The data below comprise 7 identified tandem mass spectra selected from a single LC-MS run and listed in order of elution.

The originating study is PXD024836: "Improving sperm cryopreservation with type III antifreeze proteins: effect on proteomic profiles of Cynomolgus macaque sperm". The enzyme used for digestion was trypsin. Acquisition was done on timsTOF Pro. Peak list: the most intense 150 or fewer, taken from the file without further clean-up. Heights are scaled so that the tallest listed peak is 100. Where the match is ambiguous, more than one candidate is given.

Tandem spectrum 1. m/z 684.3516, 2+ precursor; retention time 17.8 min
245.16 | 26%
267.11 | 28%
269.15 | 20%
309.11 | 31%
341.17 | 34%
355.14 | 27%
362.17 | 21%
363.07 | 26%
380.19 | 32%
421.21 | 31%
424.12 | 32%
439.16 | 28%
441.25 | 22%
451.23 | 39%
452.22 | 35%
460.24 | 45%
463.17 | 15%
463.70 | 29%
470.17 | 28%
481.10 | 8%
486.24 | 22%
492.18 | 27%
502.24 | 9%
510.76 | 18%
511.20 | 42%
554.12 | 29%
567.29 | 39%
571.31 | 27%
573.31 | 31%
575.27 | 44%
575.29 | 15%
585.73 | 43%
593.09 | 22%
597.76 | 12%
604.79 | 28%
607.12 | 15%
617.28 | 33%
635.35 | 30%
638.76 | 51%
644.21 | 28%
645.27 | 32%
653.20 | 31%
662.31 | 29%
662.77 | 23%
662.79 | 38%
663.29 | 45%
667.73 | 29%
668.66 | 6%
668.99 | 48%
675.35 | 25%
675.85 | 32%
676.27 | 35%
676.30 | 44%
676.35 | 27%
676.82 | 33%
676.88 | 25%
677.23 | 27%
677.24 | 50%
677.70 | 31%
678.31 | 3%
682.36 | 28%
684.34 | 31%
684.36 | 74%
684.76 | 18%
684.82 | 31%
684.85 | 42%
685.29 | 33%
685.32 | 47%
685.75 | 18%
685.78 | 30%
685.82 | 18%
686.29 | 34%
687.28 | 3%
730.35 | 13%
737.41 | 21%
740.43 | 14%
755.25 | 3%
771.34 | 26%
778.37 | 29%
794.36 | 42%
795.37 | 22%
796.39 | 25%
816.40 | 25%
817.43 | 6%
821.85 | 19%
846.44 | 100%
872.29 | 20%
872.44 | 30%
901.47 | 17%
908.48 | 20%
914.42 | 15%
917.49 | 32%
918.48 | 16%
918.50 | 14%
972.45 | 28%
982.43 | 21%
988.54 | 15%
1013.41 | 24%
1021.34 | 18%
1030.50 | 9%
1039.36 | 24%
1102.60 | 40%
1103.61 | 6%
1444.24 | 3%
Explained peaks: 460.24 y4 | 573.31 y5 | 846.44 y8 | 917.49 y9 | 988.54 y10 | 267.11 b2 | 380.19 b3 | 451.23 b4 | 908.48 b9 | 486.24 y10-NH3^2+ | 362.17 b3-H2O | 675.35 p-H2O^2+ | 675.85 p-NH3^2+ | 684.36 p^2+ | 676.35 p-NH3^2+ isotope | 684.85 p^2+ isotope | 918.50 y9 isotope
First choice: EHIAASVSIPSEK
Probability correct: 90%

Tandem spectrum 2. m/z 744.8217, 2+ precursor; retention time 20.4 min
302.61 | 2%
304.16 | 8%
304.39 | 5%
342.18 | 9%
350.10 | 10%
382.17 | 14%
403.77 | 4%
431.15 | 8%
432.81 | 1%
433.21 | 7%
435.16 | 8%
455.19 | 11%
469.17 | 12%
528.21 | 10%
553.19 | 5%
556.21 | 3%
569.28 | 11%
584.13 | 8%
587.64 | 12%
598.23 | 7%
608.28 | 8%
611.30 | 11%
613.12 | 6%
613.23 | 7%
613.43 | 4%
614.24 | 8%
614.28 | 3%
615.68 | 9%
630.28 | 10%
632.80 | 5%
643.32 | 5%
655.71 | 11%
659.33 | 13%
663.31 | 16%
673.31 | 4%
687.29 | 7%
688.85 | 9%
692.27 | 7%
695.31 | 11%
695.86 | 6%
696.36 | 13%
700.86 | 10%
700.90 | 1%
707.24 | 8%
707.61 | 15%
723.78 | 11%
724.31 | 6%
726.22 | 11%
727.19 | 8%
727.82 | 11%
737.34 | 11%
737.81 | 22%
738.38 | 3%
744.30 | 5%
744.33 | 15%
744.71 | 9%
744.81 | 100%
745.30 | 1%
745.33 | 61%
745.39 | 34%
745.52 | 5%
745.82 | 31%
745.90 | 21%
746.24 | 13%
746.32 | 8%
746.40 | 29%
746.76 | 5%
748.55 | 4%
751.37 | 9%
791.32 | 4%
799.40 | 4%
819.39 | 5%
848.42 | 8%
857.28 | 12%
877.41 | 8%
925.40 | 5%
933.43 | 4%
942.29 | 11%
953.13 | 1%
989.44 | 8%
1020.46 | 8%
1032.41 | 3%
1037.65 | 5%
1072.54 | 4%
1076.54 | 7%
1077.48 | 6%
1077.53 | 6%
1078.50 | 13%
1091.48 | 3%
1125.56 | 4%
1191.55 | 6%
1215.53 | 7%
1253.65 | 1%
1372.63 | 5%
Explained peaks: 304.16 y2 | 819.39 y7 | 933.43 y9 | 1020.46 y10 | 1077.48 y11 | 469.17 b4 | 556.21 b5 | 613.23 b6
First choice: [Gln->pyro-Glu]-QYHGSGGVAMDVER
Probability correct: 90%

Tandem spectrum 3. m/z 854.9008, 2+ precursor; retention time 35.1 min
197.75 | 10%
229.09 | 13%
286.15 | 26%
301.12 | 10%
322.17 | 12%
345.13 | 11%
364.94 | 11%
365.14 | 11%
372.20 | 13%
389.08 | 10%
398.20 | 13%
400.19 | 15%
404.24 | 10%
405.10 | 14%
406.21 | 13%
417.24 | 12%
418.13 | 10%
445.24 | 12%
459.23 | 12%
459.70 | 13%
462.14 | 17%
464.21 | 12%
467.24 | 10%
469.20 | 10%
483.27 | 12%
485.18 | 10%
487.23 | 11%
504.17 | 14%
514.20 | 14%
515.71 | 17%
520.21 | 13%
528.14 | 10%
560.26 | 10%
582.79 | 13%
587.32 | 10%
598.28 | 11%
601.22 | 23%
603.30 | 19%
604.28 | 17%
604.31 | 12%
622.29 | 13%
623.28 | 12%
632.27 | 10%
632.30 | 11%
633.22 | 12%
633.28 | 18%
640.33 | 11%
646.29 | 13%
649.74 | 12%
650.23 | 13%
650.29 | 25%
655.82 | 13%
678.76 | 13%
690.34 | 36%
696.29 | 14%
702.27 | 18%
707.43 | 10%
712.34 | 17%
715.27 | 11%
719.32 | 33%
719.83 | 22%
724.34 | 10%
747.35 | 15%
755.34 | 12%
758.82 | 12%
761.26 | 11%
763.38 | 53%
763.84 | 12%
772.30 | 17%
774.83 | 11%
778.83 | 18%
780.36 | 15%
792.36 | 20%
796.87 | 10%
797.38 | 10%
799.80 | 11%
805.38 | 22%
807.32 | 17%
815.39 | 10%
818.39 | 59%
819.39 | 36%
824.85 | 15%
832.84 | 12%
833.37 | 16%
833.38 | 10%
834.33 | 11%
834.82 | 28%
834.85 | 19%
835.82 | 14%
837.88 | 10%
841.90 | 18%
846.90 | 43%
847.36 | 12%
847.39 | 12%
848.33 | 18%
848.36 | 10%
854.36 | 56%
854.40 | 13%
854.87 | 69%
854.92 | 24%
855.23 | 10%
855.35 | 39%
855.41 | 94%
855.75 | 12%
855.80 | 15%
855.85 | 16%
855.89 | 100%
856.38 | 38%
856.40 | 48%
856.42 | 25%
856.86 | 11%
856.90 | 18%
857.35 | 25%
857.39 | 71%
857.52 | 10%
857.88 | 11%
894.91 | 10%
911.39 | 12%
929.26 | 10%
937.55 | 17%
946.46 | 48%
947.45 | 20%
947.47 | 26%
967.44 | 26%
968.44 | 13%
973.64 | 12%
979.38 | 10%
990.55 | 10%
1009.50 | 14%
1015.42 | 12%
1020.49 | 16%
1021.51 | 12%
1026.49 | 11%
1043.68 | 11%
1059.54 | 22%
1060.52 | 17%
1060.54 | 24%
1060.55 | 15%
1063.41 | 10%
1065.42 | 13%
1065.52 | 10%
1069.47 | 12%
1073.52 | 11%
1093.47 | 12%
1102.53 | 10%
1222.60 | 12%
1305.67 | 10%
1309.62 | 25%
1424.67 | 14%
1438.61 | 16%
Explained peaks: 417.24 y3 | 603.30 y5 | 690.34 y6 | 818.39 y7 | 946.46 y8 | 1059.54 y9 | 1222.60 y10 | 1309.62 y11 | 712.34 y12^2+ | 805.38 y13^2+ | 400.19 b3 | 487.23 b4 | 650.29 b5 | 763.38 b6 | 286.15 y2-H2O | 796.87 y13-NH3^2+ | 632.27 b5-H2O | 633.28 b5-NH3 | 372.20 a3 | 459.23 a4 | 854.92 p^2+ | 365.14 int NSY | 797.38 y13-NH3^2+ isotope | 819.39 y7 isotope | 947.47 y8 isotope | 1060.54 y9 isotope | 1060.55 y9 isotope
First choice: VWNSYLQQSGEIER
Probability correct: 90%

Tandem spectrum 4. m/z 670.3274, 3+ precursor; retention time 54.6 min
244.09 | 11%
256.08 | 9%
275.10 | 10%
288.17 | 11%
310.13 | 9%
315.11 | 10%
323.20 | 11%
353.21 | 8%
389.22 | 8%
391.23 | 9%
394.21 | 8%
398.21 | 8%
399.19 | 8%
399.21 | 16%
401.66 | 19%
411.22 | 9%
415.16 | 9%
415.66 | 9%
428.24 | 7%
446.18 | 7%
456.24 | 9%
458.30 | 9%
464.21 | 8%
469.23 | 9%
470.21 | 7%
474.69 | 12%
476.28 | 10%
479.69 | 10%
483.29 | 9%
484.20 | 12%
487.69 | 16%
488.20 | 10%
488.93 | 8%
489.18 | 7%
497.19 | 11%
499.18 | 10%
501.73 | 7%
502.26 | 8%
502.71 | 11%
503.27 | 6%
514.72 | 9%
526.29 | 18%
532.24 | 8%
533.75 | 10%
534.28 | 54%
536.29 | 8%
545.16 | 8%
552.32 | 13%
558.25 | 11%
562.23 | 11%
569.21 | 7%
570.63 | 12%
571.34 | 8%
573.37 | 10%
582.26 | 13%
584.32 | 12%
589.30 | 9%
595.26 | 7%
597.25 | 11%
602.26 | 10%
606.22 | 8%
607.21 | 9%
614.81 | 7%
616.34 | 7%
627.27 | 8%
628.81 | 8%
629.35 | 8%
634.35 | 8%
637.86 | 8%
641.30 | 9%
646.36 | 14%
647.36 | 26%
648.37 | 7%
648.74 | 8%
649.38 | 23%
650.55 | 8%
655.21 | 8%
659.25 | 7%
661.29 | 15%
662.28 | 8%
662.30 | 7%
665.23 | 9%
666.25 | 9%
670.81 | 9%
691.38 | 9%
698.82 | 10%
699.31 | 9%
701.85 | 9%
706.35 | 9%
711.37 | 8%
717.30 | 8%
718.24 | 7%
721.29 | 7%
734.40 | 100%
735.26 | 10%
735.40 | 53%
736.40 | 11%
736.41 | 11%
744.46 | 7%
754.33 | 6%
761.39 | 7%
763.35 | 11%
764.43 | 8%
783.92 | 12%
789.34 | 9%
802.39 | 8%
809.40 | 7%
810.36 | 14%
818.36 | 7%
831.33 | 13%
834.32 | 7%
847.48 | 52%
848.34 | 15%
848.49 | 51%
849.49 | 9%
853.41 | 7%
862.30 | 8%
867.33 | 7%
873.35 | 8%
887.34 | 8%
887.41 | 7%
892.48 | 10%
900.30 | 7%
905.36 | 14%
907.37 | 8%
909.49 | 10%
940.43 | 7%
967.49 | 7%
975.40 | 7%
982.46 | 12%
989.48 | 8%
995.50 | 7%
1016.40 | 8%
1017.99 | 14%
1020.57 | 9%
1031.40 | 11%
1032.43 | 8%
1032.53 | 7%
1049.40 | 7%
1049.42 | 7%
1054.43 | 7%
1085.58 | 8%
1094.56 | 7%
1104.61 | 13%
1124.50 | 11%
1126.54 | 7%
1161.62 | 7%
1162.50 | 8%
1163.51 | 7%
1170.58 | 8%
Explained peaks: 534.28 y5 | 647.36 y6 | 734.40 y7 | 847.48 y8 | 1104.61 y11 | 1161.62 y12 | 637.86 y13^2+ | 589.30 y17^3+ | 244.09 b3 | 446.18 b5 | 606.22 b6 | 735.26 b7 | 848.34 b8 | 905.36 b9 | 1049.42 b11 | 1162.50 b12 | 629.35 y6-H2O | 887.34 b9-H2O | 1031.40 b11-H2O | 648.37 y6 isotope | 735.40 y7 isotope | 736.40 y7 2nd isotope | 848.49 y8 isotope | 849.49 y8 2nd isotope | 1163.51 b12 isotope
First choice: AGDTTC[Carbamidomethyl]EIGSGILSLSNVSK
Probability correct: 90%

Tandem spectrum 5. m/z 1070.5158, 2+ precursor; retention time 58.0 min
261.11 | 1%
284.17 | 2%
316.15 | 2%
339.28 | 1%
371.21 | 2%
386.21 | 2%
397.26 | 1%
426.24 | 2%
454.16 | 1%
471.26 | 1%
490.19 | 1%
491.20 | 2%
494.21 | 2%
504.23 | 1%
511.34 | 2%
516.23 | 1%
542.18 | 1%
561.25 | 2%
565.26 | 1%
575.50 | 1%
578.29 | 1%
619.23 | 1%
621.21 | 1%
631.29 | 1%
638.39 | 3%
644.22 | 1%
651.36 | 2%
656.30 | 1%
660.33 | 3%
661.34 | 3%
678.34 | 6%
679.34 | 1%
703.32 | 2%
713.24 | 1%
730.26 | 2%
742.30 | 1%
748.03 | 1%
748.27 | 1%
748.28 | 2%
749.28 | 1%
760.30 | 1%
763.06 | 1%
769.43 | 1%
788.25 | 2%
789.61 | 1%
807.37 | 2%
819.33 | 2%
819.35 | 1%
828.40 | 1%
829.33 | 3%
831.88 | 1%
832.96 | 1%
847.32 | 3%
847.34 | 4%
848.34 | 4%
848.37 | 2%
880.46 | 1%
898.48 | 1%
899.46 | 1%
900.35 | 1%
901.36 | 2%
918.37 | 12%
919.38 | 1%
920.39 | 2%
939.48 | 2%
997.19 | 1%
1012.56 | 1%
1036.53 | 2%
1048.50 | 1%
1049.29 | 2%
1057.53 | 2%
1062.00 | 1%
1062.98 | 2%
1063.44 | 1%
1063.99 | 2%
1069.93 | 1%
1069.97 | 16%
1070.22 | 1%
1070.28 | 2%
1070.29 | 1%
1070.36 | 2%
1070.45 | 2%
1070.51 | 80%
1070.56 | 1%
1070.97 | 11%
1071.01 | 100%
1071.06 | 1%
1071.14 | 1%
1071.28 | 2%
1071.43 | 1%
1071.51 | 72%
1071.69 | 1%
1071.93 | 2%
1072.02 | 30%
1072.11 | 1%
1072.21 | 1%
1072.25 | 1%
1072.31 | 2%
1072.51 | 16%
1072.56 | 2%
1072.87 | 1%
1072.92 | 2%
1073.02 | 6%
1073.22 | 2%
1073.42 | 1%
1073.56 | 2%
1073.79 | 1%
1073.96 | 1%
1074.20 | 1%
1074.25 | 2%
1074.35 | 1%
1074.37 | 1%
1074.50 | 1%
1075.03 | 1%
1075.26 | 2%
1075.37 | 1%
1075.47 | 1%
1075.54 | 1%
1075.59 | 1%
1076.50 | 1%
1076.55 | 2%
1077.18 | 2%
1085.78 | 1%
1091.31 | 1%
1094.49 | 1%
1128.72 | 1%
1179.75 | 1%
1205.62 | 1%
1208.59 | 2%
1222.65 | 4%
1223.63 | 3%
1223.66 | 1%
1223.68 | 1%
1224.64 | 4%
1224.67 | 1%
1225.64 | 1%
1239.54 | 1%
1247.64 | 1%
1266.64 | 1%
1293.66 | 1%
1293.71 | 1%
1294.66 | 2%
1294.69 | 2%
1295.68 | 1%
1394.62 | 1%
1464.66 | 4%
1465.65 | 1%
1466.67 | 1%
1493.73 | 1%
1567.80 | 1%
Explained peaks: 284.17 y2 | 397.26 y3 | 638.39 y5 | 769.43 y6 | 1222.65 y10 | 1293.71 y11 | 490.19 b4 | 619.23 b5 | 748.28 b6 | 847.34 b7 | 918.37 b8 | 880.46 y7-NH3 | 1205.62 y10-NH3 | 730.26 b6-H2O | 829.33 b7-H2O | 819.35 a7 | 1062.00 p-NH3^2+ | 749.28 b6 isotope | 919.38 b8 isotope
First choice: SSEWEEVAPDIQMQLLHK
Probability correct: 99%

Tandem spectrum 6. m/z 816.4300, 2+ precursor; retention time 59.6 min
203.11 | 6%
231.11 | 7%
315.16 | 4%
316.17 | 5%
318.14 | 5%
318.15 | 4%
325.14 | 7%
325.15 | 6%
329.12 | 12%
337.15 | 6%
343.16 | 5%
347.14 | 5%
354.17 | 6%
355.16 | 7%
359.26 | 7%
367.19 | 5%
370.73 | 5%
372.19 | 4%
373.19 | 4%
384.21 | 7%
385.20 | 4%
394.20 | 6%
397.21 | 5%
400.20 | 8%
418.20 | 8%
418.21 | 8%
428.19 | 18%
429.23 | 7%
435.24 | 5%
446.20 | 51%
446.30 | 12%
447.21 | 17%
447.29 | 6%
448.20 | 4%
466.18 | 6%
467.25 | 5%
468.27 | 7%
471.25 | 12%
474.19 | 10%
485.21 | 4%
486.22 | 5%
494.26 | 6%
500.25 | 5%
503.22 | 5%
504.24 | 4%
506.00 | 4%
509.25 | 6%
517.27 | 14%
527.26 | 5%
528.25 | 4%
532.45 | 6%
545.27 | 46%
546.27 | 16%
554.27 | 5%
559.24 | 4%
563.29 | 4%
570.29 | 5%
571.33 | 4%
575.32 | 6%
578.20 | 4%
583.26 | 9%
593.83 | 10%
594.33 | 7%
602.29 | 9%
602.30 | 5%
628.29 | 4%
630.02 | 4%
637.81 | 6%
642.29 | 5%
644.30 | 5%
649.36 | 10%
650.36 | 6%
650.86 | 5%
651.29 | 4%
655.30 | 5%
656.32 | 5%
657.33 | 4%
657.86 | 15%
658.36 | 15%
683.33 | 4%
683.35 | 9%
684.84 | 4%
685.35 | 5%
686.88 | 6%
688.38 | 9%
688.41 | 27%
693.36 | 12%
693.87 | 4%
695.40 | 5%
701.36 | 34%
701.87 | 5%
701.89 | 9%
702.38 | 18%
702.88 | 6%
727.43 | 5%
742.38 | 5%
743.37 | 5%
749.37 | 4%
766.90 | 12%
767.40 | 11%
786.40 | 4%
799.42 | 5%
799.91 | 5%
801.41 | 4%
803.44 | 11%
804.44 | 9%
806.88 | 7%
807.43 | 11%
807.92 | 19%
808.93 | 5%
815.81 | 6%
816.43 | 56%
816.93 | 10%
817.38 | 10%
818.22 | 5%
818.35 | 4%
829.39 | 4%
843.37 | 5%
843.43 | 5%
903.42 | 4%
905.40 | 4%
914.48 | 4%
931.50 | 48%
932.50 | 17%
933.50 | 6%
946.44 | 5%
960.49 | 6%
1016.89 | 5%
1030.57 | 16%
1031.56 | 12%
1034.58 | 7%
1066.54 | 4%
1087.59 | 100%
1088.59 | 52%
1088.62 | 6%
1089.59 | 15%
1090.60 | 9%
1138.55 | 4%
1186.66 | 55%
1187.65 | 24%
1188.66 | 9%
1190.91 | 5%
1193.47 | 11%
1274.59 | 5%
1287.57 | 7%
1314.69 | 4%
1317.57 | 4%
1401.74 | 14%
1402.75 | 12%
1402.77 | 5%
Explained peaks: 359.26 y3 | 446.30 y4 | 688.41 y6 | 803.44 y7 | 931.50 y8 | 1030.57 y9 | 1087.59 y10 | 1186.66 y11 | 593.83 y11^2+ | 1314.69 y12 | 657.86 y12^2+ | 1401.74 y13 | 766.90 y14^2+ | 231.11 b2 | 318.15 b3 | 446.20 b4 | 545.27 b5 | 602.30 b6 | 701.36 b7 | 786.40 y7-NH3 | 914.48 y8-NH3 | 649.36 y12-NH3^2+ | 428.19 b4-H2O | 527.26 b5-H2O | 528.25 b5-NH3 | 683.35 b7-H2O | 517.27 a5 | 807.43 p-H2O^2+ | 807.92 p-NH3^2+ | 816.43 p^2+ | 315.16 int SQV | 329.12 int MSQ-H2O | 343.16 int VQD | 347.14 int MSQ | 429.23 int ESLV | 447.21 b4 isotope | 546.27 b5 isotope | 594.33 y11^2+ isotope | 658.36 y12^2+ isotope | 767.40 y14^2+ isotope | 804.44 y7 isotope | 816.93 p^2+ isotope | 932.50 y8 isotope | 933.50 y8 2nd isotope | 1031.56 y9 isotope | 1088.59 y10 isotope | 1089.59 y10 2nd isotope | 1090.60 y10 3rd isotope | 1187.65 y11 isotope | 1188.66 y11 2nd isotope | 1402.75 y13 isotope
First choice: VMSQVGVQDLESLVK
Probability correct: 99%

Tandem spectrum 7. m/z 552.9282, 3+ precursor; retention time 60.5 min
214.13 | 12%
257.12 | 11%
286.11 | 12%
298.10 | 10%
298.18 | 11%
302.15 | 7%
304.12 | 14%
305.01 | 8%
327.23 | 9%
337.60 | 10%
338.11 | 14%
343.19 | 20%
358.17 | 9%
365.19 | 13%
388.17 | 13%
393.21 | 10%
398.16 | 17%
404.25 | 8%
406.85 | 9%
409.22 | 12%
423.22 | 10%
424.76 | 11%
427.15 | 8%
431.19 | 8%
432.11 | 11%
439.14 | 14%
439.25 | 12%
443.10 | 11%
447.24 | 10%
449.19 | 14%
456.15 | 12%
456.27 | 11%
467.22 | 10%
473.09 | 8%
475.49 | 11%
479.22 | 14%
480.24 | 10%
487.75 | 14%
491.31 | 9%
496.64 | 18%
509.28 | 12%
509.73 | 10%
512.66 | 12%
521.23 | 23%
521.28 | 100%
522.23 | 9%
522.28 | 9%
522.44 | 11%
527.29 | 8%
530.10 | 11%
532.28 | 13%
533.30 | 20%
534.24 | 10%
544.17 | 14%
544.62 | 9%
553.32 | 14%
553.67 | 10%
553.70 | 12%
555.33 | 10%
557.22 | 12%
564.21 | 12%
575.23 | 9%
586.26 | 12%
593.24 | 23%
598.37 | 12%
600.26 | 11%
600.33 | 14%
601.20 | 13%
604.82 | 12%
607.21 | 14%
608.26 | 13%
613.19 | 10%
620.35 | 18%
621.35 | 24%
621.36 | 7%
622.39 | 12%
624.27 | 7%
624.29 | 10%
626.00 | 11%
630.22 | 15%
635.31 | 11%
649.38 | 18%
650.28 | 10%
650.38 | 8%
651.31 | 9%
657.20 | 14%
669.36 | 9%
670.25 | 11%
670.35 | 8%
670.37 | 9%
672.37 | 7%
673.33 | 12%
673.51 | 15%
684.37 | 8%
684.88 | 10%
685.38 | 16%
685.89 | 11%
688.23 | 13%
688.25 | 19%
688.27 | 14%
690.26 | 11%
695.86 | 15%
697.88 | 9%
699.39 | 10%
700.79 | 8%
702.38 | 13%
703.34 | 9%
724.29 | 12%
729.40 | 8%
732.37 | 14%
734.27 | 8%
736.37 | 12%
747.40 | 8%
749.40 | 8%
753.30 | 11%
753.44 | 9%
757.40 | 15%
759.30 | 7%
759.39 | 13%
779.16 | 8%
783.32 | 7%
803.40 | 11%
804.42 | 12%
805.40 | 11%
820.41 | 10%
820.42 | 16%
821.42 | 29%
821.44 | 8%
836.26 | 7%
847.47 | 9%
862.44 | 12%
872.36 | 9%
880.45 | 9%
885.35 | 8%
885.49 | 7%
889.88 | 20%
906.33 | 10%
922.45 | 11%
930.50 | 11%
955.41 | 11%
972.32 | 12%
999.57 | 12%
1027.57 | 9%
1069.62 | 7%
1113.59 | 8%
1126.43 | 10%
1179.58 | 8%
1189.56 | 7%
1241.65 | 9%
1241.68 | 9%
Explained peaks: 521.28 y5 | 620.35 y6 | 749.40 y7 | 820.42 y8 | 1179.58 y11 | 593.24 b6 | 724.29 b7 | 447.24 y4-NH3 | 732.37 y7-NH3 | 803.40 y8-NH3 | 575.23 b6-H2O | 522.28 y5 isotope
First choice: STTTSDMIAEVGAAFR
Probability correct: 90%